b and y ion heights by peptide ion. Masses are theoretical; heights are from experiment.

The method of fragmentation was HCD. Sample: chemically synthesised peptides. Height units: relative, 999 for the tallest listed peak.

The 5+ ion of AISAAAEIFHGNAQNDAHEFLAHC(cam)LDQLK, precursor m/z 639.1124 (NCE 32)
147.113 282 y1+
185.128 999 b2+
260.197 169 y2+
272.160 190 b3+
388.255 206 y3+
388.702 24 y6++
414.235 34 b5+
457.232 197 y7++
492.750 32 y8++
503.282 123 y4+
527.933 105 y13+++
549.292 40 y9++
566.275 41 y14+++
604.290 25 y15+++
616.366 148 y5+
622.826 62 y10++
670.655 70 y17+++
687.348 89 y11++
691.347 65 b14++
727.676 77 y19+++
755.877 213 y12++
773.363 356 y20+++
776.397 310 y6+
791.396 205 y13++
822.385 240 y21+++
841.400 74 b17++
848.909 71 y14++
860.080 121 y22+++
897.091 71 b25+++
903.094 191 y23+++
905.931 138 y15++
913.456 213 y7+
926.773 243 y24+++
950.452 434 y25+++
969.960 49 y16++
984.493 132 y8+
1005.479 60 y17++
1062.500 60 y18++
1091.011 201 y19++
1097.577 82 y9+
1159.540 83 y20++
1233.074 78 y21++
1244.646 91 y10+
1373.688 49 y11+

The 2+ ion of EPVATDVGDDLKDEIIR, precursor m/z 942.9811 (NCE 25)
175.119 242 y1+
227.103 93 b2+
288.203 126 y2+
326.171 115 b3+
397.208 217 b4+
401.287 175 y3+
498.256 140 b5+
530.330 389 y4+
587.309 58 y10++
613.283 285 b6+
636.843 390 y11++
645.357 244 y5+
694.357 333 y12++
712.351 297 b7+
744.881 419 y13++
769.373 56 b8+
773.452 137 y6+
780.399 778 y14++
829.933 391 y15++
878.460 777 y16++
884.400 101 b9+
886.536 351 y7+
999.427 100 b10+
1001.563 314 y8+
1112.511 34 b11+
1116.589 136 y9+
1173.611 999 y10+
1240.606 30 b12+
1272.679 444 y11+
1355.633 81 b13+
1387.706 340 y12+
1484.675 27 b14+
1488.754 321 y13+
1559.791 241 y14+
1597.759 24 b15+
1658.859 41 y15+
1710.843 33 b16+

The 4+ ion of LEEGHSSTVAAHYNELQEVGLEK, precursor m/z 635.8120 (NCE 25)
147.113 66 y1+
243.134 180 b2+
273.168 26 y5++
276.155 60 y2+
283.632 12 b5++
327.148 14 b6++
370.664 13 b7++
389.239 21 y3+
401.719 57 y7++
407.195 15 b12+++
446.261 250 y4+
458.261 13 y8++
499.564 27 b14+++
542.578 171 b15+++
545.329 200 y5+
580.273 50 b16+++
610.289 23 b12++
622.959 27 b17+++
629.986 213 y17+++
665.973 27 b18+++
674.372 374 y6+
691.820 23 b13++
723.691 33 y20+++
740.321 25 b7+
748.842 111 b14++
755.698 129 b21+++
766.705 329 y21+++
800.902 86 y14++
802.430 480 y7+
809.719 297 y22+++
813.363 999 b15++
841.369 55 b8+
850.436 37 y15++
869.905 333 b16++
933.935 73 b17++
987.992 26 y18++
998.456 91 b18++

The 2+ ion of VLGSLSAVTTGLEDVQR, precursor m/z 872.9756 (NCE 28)
175.119 78 y1+
213.160 220 b2+
270.181 115 b3+
303.178 83 y2+
357.213 233 b4+
402.246 149 y3+
470.297 112 b5+
517.273 150 y4+
557.329 40 b6+
628.366 184 b7+
646.315 150 y5+
727.435 99 b8+
759.400 107 y6+
766.899 18 y15++
816.421 455 y7+
823.441 23 y16++
828.483 24 b9+
917.469 395 y8+
1018.516 999 y9+
1117.585 524 y10+
1188.622 343 y11+
1275.654 542 y12+
1388.738 120 y13+
1475.770 29 y14+
1532.792 112 y15+

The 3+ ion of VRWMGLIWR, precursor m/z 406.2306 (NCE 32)
175.119 650 y1+
237.645 84 y3++
256.177 219 b2+
294.187 169 y4++
361.198 999 y2+
442.256 60 b3+
474.282 870 y3+
559.308 63 y8++
573.297 66 b4+
587.366 179 y4+
630.318 774 b5+
644.388 345 y5+
743.402 268 b6+

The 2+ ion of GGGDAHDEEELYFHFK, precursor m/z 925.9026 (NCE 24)
294.181 226 y2+
495.195 321 b6+
610.222 260 b7+
741.372 271 y5+
747.338 495 y11++
779.316 999 b14++
782.857 787 y12++
852.850 438 b15++
1110.433 282 b11+
1241.584 266 y9+
1273.497 287 b12+
1356.611 392 y10+
1420.565 389 b13+

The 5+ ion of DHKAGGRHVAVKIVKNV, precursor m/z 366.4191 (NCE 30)
118.086 147 y1+
230.150 18 y4++
232.129 167 y2+
253.093 731 b2+
286.692 59 y5++
287.148 62 b8+++
320.170 88 b9+++
343.849 317 b10+++
350.739 35 y6++
360.224 454 y3+
361.688 57 b7++
376.872 60 b11+++
381.188 88 b3+
419.571 85 b12+++
430.218 385 b8++
435.792 65 y8++
452.225 46 b4+
457.265 32 b13+++
459.293 461 y4+
459.621 61 y13+++
479.752 237 b9++
515.271 999 b10++
532.986 90 b15+++
564.805 368 b11++
572.377 86 y5+
628.852 111 b12++
685.394 44 b13++
700.472 47 y6+
734.928 29 b14++

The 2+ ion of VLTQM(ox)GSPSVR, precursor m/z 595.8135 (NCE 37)
175.119 206 y1+
213.160 445 b2+
274.187 40 y2+
314.207 67 b3+
361.219 52 y3+
375.184 21 y7++
439.213 53 y8++
458.272 719 y4+
489.737 33 y9++
545.304 163 y5+
589.301 5 b5+
602.326 999 y6+
749.361 562 y7+
877.420 135 y8+
978.467 212 y9+
1091.551 15 y10+

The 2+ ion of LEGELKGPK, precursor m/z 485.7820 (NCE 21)
147.113 10 y1+
243.134 664 b2+
244.166 18 y2+
300.155 36 b3+
301.187 102 y3+
364.719 262 y7++
429.240 243 y8++
542.282 25 b5+
542.366 88 y5+
670.377 27 b6+
671.409 34 y6+
727.398 15 b7+
728.430 999 y7+
824.451 10 b8+
857.473 163 y8+

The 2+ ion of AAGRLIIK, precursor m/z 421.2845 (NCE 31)
143.081 88 b2+
147.113 610 y1+
178.606 2 b4++
235.148 21 b5++
260.197 237 y2+
291.690 62 b6++
350.247 19 y6++
356.204 86 b4+
373.281 13 y3+
385.766 115 y7++
469.288 167 b5+
486.365 7 y4+
582.372 999 b6+
695.456 536 b7+
699.488 190 y6+
770.525 95 y7+

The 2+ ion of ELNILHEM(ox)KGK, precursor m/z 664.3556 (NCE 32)
147.113 537 y1+
204.134 226 y2+
243.134 414 b2+
357.177 911 b3+
470.261 487 b4+
479.265 144 y4+
543.292 266 y9++
608.307 201 y5+
745.366 999 y6+
849.446 182 b7+
858.450 717 y7+
971.534 205 y8+
1085.577 200 y9+

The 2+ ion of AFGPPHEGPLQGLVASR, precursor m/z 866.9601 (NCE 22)
175.119 99 y1+
262.151 82 y2+
276.134 39 b3+
333.188 108 y3+
373.187 20 b4+
432.257 48 y4+
602.362 79 y6+
607.299 94 b6+
632.344 43 y12++
651.336 86 b13++
680.870 31 y13++
729.397 766 y14++
730.421 42 y7+
736.341 297 b7+
757.907 999 y15++
793.363 77 b8+
831.442 112 y16++
940.557 83 y9+
997.579 365 y10+
1003.500 42 b10+
1126.621 124 y11+
1131.558 52 b11+
1263.680 93 y12+
1301.664 33 b13+
1360.733 106 y13+
1400.732 55 b14+
1471.769 41 b15+
1558.801 41 b16+

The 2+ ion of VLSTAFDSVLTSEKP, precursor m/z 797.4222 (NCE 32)
116.071 205 y1+
213.160 999 b2+
244.166 355 y2+
300.192 251 b3+
373.208 153 y3+
401.239 82 b4+
460.240 266 y4+
472.277 89 b5+
488.253 53 y9++
561.288 393 y5+
619.345 18 b6+
674.372 319 y6+
734.372 93 b7+
773.440 80 y7+
821.404 112 b8+
860.472 267 y8+
920.472 30 b9+
975.499 400 y9+
1122.568 647 y10+
1193.605 324 y11+
1294.652 205 y12+
1381.685 575 y13+
1494.769 32 y14+

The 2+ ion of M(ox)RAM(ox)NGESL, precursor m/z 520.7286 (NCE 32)
132.102 393 y1+
219.134 999 y2+
318.633 85 b5++
347.144 313 b6++
375.181 89 b3+
455.181 51 b8++
522.216 177 b4+
636.259 175 b5+
693.281 267 b6+
822.323 736 b7+
909.355 180 b8+